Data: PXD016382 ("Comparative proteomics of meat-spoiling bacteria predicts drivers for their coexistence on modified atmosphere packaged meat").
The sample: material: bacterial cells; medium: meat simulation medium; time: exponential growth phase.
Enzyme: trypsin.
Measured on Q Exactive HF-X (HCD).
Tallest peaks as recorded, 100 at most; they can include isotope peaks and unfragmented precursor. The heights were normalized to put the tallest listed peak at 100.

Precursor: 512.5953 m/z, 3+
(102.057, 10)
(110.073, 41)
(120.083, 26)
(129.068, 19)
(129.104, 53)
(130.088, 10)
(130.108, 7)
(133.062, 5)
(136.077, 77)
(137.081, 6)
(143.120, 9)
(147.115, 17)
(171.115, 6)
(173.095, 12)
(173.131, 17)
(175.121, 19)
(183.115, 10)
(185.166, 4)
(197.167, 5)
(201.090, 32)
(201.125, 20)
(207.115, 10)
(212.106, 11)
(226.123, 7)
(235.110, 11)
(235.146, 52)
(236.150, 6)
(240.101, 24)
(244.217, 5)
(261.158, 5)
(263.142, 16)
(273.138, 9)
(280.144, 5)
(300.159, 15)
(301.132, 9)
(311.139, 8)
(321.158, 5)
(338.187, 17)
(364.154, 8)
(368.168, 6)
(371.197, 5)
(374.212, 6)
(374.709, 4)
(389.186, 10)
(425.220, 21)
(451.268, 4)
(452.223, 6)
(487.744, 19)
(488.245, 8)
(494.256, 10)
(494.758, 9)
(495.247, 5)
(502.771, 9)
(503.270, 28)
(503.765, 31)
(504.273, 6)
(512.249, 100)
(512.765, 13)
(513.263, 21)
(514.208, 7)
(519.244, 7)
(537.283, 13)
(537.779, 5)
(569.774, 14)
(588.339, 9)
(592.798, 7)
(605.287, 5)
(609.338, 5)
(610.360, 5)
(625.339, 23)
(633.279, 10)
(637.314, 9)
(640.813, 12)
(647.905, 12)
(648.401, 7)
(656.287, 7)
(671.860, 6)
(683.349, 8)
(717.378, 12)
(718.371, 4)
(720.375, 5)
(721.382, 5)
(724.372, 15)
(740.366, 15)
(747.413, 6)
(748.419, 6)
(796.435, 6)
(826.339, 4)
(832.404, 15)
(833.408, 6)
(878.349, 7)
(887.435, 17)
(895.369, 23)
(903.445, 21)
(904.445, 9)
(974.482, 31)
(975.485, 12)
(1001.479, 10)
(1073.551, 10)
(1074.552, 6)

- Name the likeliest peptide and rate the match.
  VYAEVAADEHIYR, probability 0.99

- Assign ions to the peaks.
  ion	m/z
y1 +R	175.121
y2 +Y	338.187
y3 +I	451.268
y4 +H	588.339
y5 +E	717.378
y6 +D	832.404
y7 +A	903.445
y7 2+	452.223
y8 +A	974.482
y8 2+	487.744
y9 +V	1073.551
y9 2+	537.283
y11 2+ +AE	637.314
b2 +VY	263.142
y2-NH3	321.158
y10-H2O 2+	592.798
a2	235.146
int. AEV	300.159
int. YAE	364.154
int. AEVA	371.197
imm. E	102.057
imm. H	110.073
imm. Y	136.077
imm. Y iso1	137.081
a2 iso1	236.150
y8 2+ iso1	488.245
y9 2+ iso1	537.779
y6 iso1	833.408
y7 iso1	904.445
y8 iso1	975.485
y9 iso1	1074.552

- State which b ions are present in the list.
  b2.

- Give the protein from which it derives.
  tRNA-dihydrouridine synthase (KIJ07_06425, A0ABS7V3Z0, Leuconostoc gelidum), residues 339 to 351.

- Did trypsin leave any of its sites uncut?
  It has none.

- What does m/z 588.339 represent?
  The peak at m/z 588.339 comes from y4, that is, the last 4 residues (HIYR), charge 1+.